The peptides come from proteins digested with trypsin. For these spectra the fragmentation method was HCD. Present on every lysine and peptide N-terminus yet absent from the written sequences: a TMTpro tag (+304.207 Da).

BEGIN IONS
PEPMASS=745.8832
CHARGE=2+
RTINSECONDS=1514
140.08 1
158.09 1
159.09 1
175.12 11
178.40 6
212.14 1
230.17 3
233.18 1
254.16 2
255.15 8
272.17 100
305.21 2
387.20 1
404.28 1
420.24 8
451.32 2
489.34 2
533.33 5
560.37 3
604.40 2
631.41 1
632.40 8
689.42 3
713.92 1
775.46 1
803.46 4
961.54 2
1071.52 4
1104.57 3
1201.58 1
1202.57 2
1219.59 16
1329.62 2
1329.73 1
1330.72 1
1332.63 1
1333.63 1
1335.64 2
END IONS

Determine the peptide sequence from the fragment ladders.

The 2+ precursor ion, m/z 745.8832, has neutral mass 1489.752 Da.

Starting from water plus a proton (19.018), the y series reads from the C-terminus:
y1 175.12: +156.10 = R
y2 272.17: +97.05 = P
y3 387.20: +115.03 = D
y(n) 1071.52: +684.32 = an unassigned stretch
Remainder from the last y ion to MH+: 419.24 = D with the terminal +304.21

Take a proton (1.007) as the start and read the b series from the N-terminus:
b1 420.24: +419.23 = D with the terminal +304.21
b2 533.33: +113.09 = L/I
b3 632.40: +99.07 = V
b4 689.42: +57.02 = G
b5 803.46: +114.04 = N
b7 1104.57: +301.11 = a gap that fits D + W (order open)
b8 1219.59: +115.02 = D
The whole peptide (MH+ - H2O) lies 253.16 above the last b ion, matching a gap that fits P + R (order open)

The steps fix DLVGN{301.11}DPR, where a mass stands for residues that they leave open. L = Leu or Ile.

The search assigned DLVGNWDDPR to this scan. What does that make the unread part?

301.11 Da is WD, whose residues add up to 301.106.
The peptide's calculated mass is 1489.749 Da.

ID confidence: 99%
Assignments: 272.17 = y2 | 1219.59 = b8 | 175.12 = y1 | 420.24 = b1 | 632.40 = b3 | 255.15 = y2-17 | 533.33 = b2 | 1071.52 = y9 | 803.46 = b5 | 1104.57 = b7 | 689.42 = b4 | 254.16 = y2-18 | 604.40 = a3 | 305.21 = intact tag | 1202.57 = b8-17 | 158.09 = y1-17 | 1201.58 = b8-18 | 775.46 = a5 | 159.09 = Imm-W | 387.20 = y3